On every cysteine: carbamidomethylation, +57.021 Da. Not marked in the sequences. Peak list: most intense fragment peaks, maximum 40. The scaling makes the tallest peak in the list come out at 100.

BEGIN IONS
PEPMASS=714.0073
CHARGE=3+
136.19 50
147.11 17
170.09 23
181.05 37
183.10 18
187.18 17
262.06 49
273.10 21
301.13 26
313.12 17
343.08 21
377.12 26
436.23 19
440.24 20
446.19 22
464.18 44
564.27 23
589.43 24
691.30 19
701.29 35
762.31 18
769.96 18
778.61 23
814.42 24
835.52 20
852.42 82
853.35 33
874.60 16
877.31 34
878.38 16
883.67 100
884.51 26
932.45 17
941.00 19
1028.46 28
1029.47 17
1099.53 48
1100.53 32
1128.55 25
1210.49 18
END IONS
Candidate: MNPNLEDFHYDYIDLLK
Probability correct: 45%
Neutral mass: 2139.000 Da
Peak labels:
- imm(Y), 136.19
- y5^2+, 301.13
- b7, 814.42
- b3, 343.08
- b4-17 or y7^2+, 440.24
- b15^2+, 941.00
- y1, 147.11
- y3^2+, 187.18

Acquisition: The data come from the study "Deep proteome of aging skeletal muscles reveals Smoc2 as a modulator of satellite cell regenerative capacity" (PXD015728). The origin of the sample is Homo sapiens. The protease used was trypsin. Data acquired on Orbitrap Fusion Lumos. Fragment m/z values are accurate only to about 0.5.